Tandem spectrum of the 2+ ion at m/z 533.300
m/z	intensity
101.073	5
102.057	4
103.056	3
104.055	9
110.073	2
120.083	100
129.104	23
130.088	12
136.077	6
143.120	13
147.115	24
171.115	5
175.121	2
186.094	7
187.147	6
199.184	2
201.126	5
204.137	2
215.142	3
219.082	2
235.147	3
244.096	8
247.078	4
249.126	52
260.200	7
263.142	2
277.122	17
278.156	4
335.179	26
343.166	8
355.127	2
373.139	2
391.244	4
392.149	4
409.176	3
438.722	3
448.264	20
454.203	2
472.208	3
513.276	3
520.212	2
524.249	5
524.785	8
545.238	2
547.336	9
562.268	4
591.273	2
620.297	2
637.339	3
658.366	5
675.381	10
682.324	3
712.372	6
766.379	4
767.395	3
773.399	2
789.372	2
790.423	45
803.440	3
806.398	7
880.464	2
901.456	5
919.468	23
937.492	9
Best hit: KGDNFIMLK (prob. 0.99)
Formula: C48H80N12O13S | Theoretical neutral mass: 1064.5689 Da | Matched intensity: 37% | Cleavages seen: 6 of 8 | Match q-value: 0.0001 | Observed mass: 1064.585 Da | Residues the ladder does not order: D3-F5
Peak annotations:
101.073	5	?
102.057	4	?
103.056	3	?
104.055	9	M immonium
110.073	2	?
120.083	100	F immonium
129.104	23	y1-H2O
130.088	12	y1-NH3
136.077	6	?
143.120	13	?
147.115	24	y1
171.115	5	?
175.121	2	?
186.094	7	?
187.147	6	?
199.184	2	?
201.126	5	?
204.137	2	?
215.142	3	?
219.082	2	?
235.147	3	?
244.096	8	?
247.078	4	?
249.126	52	?
260.200	7	y2
263.142	2	?
277.122	17	?
278.156	4	?
335.179	26	?
343.166	8	?
355.127	2	?
373.139	2	?
391.244	4	y3
392.149	4	?
409.176	3	?
438.722	3	?
448.264	20	?
454.203	2	?
472.208	3	?
513.276	3	?
520.212	2	?
524.249	5	?
524.785	8	precursor-NH3++
545.238	2	b5-NH3
547.336	9	?
562.268	4	b5
591.273	2	?
620.297	2	?
637.339	3	?
658.366	5	?
675.381	10	?
682.324	3	?
712.372	6	?
766.379	4	?
767.395	3	?
773.399	2	?
789.372	2	b7-NH3
790.423	45	?
803.440	3	?
806.398	7	b7
880.464	2	y7
901.456	5	?
919.468	23	?
937.492	9	y8
Likely also present: FEDQVIGMK, 2+, precursor 533.77. Ions: b2 277.122, y2 278.156, y3 335.179, b3 392.149, y4 448.264, b4 520.212, y5 547.336, y7 790.423, y8 919.468

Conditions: Cleaved with trypsin. Tandem mass spectra were obtained on Q Exactive HF-X by means of HCD fragmentation.